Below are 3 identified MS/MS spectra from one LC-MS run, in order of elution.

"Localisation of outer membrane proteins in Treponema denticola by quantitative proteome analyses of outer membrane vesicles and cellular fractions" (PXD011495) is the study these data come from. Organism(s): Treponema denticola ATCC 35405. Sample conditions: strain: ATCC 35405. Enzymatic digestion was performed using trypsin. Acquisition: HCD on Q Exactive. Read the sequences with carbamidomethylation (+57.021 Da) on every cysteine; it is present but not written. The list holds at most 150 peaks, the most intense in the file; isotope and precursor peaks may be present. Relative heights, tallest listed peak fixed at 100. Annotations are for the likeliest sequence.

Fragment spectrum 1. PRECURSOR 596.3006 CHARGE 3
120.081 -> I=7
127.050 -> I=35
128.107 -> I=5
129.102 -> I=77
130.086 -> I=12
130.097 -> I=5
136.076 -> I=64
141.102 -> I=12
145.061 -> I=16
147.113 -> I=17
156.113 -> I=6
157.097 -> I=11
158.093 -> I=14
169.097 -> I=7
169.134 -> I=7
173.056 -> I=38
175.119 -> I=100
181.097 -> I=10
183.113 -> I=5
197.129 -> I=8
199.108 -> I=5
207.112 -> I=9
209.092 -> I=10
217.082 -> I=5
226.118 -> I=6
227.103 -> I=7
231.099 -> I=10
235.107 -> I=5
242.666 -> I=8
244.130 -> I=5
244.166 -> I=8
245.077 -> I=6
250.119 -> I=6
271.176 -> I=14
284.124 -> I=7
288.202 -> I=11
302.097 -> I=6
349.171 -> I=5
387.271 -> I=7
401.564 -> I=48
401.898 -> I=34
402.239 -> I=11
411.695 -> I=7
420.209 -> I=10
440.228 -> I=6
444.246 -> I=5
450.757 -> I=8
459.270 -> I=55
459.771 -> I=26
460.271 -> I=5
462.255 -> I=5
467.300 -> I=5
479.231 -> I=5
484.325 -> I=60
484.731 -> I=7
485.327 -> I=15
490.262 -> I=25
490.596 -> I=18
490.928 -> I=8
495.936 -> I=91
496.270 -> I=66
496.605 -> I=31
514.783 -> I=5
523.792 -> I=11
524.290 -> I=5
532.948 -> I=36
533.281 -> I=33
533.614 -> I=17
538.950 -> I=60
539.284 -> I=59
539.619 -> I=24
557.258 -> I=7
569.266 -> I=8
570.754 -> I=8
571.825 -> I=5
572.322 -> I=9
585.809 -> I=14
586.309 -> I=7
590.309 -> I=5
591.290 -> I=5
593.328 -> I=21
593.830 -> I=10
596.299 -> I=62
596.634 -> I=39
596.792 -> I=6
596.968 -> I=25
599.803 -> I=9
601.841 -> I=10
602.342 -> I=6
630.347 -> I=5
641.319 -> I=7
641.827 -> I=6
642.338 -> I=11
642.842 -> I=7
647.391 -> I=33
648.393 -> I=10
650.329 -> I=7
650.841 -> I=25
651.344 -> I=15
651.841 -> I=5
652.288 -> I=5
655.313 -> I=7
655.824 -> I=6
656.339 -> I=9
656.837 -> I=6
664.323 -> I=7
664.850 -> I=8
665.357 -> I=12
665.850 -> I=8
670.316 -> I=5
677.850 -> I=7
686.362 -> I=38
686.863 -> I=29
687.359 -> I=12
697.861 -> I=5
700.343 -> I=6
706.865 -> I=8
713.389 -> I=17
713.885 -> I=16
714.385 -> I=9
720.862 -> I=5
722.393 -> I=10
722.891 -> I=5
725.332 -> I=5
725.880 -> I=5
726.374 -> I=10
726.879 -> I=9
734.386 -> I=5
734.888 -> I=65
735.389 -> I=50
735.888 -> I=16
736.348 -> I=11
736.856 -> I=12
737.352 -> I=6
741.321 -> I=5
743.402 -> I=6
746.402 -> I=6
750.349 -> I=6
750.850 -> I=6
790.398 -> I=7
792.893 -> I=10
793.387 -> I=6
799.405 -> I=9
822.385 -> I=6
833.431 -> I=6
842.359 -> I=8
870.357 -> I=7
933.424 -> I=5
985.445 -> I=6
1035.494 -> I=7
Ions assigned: y1 at 175.119, y2 at 288.202, y3 at 387.271, y4 at 484.325, y4(2+) at 242.666, y5 at 647.391, y7(2+) at 459.270, y8(2+) at 523.792, y9(2+) at 601.841, y12(2+) at 743.402, y12(3+) at 495.936, y13(3+) at 538.950, b2 at 173.056, b3 at 302.097, b7 at 741.321, b8 at 870.357, b10(2+) at 570.754, b11(2+) at 652.288, b13(2+) at 750.349, y1-NH3 at 158.093, y2-NH3 at 271.176, y4-NH3 at 467.300, y7-NH3(2+) at 450.757, y8-H2O(2+) at 514.783, y9-NH3(2+) at 593.328, y10-NH3(2+) at 650.841, y11-NH3(2+) at 686.362, y12-H2O(2+) at 734.386, y12-NH3(2+) at 734.888, y13-NH3(2+) at 799.405, a2 at 145.061, a8 at 842.359, prec(3+) at 596.299, internal-PA-CO at 141.102, internal-PA at 169.097, internal-PV-CO at 169.134, internal-PV at 197.129, internal-EP-CO at 199.108, internal-EP-H2O at 209.092, internal-DE-CO at 217.082, internal-EP at 227.103, internal-DE at 245.077, internal-PAD at 284.124, internal-PADR at 440.228, internal-PADRE at 569.266, immonium Y at 136.076, y7(2+) M+1 at 459.771, y7(2+) M+2 at 460.271, y4 M+1 at 485.327, y12(3+) M+1 at 496.270, y12(3+) M+2 at 496.605, y8(2+) M+1 at 524.290, y13(3+) M+1 at 539.284, y13(3+) M+2 at 539.619, y9-NH3(2+) M+1 at 593.830, prec(3+) M+1 at 596.634, prec(3+) M+2 at 596.968, y9(2+) M+1 at 602.342, y5 M+1 at 648.393, y10-NH3(2+) M+1 at 651.344, y10-NH3(2+) M+2 at 651.841, y11-NH3(2+) M+1 at 686.863, y11-NH3(2+) M+2 at 687.359, y12-NH3(2+) M+1 at 735.389, y12-NH3(2+) M+2 at 735.888, b13(2+) M+1 at 750.850
Proposed peptide: GDEPADRENRYPVLR [99%]
Calculated monoisotopic mass: 1785.8758 Da; From protein: Membrane protein, putative (TDE_1921, Q73LE4); Precursor neutral mass: 1785.880 Da

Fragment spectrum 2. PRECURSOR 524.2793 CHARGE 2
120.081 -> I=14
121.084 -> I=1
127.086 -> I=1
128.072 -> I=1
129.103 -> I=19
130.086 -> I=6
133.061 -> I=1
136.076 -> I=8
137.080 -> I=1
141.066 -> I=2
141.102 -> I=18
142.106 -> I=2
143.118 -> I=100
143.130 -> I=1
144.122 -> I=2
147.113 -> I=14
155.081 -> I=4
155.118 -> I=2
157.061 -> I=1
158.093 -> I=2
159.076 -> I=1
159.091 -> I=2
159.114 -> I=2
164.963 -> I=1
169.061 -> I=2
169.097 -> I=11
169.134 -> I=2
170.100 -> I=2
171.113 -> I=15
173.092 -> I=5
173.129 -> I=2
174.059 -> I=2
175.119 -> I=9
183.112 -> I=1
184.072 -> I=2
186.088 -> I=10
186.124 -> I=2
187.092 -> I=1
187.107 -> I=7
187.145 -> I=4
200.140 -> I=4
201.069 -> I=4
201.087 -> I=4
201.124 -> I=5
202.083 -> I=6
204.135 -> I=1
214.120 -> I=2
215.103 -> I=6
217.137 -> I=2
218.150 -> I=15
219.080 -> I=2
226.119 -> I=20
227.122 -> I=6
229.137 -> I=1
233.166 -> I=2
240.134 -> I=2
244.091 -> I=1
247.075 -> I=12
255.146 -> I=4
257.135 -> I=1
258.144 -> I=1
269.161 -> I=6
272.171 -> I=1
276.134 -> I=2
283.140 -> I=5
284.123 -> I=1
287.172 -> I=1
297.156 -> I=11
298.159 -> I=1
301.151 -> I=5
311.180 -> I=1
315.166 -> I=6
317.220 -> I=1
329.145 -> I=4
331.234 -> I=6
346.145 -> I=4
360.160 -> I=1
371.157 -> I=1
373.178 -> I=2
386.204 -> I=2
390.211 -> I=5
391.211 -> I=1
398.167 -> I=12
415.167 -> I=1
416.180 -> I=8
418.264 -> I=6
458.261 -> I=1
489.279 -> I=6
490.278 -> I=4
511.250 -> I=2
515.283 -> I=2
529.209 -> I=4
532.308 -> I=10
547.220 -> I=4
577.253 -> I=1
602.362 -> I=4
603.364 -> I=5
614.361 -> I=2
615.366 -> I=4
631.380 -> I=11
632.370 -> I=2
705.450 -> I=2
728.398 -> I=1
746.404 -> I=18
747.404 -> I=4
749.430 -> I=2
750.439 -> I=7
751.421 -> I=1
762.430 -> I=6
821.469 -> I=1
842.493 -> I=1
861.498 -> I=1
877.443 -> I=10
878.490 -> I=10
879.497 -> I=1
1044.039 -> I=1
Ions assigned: y1 at 147.113, y2 at 218.150, y3 at 331.234, y4 at 418.264, y5 at 532.308, y6 at 631.380, y7 at 746.404, y8 at 877.443, b2 at 171.113, y1-H2O at 129.103, y1-NH3 at 130.086, y2-H2O at 200.140, y2-NH3 at 201.124, y5-NH3(2+) at 258.144, y7-H2O at 728.398, a2 at 143.118, internal-VNS-H2O at 283.140, internal-NSI-H2O at 297.156, internal-VNS at 301.151, internal-NSI at 315.166, internal-DVN at 329.145, internal-MDV at 346.145, internal-IMD at 360.160, internal-NSIA at 386.204, internal-DVNS at 416.180, a2 M+1 at 144.122, internal-NSI-H2O M+1 at 298.159, y7 M+1 at 747.404
Proposed peptide: GIMDVNSIAK [99%]
Calculated monoisotopic mass: 1046.5430 Da; From protein: Citrate lyase, beta subunit (citE, Q73M77); Precursor neutral mass: 1046.544 Da

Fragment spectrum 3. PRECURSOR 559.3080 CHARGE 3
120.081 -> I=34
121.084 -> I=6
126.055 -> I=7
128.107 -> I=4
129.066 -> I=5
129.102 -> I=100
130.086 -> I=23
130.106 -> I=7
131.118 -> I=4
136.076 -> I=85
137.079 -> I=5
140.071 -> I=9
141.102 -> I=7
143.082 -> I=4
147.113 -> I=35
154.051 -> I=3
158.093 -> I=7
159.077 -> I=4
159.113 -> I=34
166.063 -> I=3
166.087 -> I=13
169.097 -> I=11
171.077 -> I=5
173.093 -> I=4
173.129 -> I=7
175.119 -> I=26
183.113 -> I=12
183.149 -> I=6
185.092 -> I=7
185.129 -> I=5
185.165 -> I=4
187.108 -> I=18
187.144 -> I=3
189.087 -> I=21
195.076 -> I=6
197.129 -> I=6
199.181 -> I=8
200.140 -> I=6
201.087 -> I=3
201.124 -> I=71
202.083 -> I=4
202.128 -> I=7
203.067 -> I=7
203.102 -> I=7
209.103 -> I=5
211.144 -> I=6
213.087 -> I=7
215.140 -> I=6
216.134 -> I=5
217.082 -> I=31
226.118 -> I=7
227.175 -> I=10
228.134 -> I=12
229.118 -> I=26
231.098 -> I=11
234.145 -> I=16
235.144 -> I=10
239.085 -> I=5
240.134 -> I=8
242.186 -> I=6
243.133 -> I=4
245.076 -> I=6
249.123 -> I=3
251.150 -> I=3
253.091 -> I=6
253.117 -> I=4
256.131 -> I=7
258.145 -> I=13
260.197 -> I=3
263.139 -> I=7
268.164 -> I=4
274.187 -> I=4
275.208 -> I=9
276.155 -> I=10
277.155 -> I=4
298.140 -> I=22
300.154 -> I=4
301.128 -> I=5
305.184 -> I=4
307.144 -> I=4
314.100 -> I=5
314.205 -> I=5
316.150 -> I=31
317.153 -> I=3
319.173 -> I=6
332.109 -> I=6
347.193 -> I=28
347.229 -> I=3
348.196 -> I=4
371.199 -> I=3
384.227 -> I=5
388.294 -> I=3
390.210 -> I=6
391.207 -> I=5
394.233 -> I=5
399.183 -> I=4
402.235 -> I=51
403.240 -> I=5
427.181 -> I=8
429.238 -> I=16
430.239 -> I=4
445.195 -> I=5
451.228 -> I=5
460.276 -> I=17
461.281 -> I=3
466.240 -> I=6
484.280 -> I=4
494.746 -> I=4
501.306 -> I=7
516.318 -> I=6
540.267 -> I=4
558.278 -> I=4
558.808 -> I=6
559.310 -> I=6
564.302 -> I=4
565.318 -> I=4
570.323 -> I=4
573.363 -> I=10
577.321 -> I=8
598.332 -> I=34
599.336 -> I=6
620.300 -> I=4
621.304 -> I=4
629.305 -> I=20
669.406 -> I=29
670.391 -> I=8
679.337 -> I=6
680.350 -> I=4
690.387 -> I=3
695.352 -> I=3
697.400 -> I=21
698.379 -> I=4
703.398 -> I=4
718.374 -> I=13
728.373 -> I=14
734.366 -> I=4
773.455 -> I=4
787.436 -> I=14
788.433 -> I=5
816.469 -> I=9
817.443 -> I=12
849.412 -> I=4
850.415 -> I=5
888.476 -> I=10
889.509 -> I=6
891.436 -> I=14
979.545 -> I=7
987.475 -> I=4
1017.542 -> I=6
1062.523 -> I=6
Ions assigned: y1 at 147.113, y2 at 234.145, y3 at 305.184, y4 at 402.235, y5 at 501.306, b5 at 598.332, b6 at 697.400, b9 at 1062.523, y1-H2O at 129.102, y1-NH3 at 130.086, y2-H2O at 216.134, y4-H2O at 384.227, b2-NH3(2+) at 120.081, a6 at 669.406, prec(3+) at 559.310, internal-PAS at 256.131, internal-VPA at 268.164, internal-SDI-H2O at 298.140, internal-SDI at 316.150, immonium Y at 136.076, y1-H2O M+1 at 130.106, immonium Y M+1 at 137.079, internal-SDI M+1 at 317.153, y4 M+1 at 403.240, b5 M+1 at 599.336
Proposed peptide: VRDLNVYSDIVPASK [99%]
Calculated monoisotopic mass: 1674.8941 Da; From protein: GMP synthase [glutamine-hydrolyzing] (guaA, Q73LZ4); Precursor neutral mass: 1674.902 Da